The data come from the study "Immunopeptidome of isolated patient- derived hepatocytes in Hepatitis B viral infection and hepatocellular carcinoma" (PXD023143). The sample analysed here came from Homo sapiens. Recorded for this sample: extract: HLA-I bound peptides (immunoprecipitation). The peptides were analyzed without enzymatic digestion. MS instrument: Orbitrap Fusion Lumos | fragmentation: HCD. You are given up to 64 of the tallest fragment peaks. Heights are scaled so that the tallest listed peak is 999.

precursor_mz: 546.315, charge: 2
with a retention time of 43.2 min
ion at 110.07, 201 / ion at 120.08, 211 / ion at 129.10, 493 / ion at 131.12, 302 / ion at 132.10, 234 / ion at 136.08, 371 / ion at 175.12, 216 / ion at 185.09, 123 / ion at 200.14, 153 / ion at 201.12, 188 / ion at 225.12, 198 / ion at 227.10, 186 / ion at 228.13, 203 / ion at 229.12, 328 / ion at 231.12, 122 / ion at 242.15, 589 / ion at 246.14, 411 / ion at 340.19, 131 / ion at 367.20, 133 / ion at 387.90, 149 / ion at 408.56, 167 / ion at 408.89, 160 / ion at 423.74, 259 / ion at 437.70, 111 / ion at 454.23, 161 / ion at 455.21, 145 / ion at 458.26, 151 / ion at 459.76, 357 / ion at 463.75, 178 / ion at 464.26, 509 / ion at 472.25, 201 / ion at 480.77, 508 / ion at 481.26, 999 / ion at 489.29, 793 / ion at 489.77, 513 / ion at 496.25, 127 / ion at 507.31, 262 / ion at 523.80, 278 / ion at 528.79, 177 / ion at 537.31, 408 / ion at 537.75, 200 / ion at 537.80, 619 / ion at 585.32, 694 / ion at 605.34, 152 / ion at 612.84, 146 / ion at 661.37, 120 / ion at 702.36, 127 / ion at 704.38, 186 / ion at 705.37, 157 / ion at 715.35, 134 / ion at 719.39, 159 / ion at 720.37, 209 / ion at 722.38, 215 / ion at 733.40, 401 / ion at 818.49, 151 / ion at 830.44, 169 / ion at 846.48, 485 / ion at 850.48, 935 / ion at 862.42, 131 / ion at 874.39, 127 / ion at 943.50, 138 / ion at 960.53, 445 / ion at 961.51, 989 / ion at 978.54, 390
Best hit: IQKHPELNI (almost certain)
Elemental formula: C49H82N14O14
Theoretical neutral mass: 1090.6135 Da
Share of listed intensity explained: 65%
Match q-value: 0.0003
Protein match: Nucleolar transcription factor 1 (UBTF, P17480)
Residues: 264-272
Observed mass: 1090.615 Da
Order not shown by the fragments: P5-E6
Peak labels: 481.26 y(8)-NH3++; 961.51 y(8)-NH3; 850.48 y(7); 489.29 b(4)-H2O; 585.32 y(5); 537.80 precursor-NH3++; 242.15 b(2); 489.77 y(8)++; 480.77 b(8)++; 846.48 b(7); 960.53 b(8); 246.14 y(2); 537.31 precursor-H2O++; 733.40 b(6); 978.54 y(8); 229.12 y(2)-NH3; 507.31 b(4); 423.74 b(7)++; 132.10 y(1); 722.38 y(6); 228.13 y(2)-H2O; 472.25 b(8)-NH3++; 110.07 imm(H); 225.12 b(2)-NH3; 227.10 internal-PE; 704.38 y(6)-H2O; 454.23 internal-PELN; 818.49 a(7); 943.50 b(8)-NH3; 367.20 b(6)++; 340.19 internal-PEL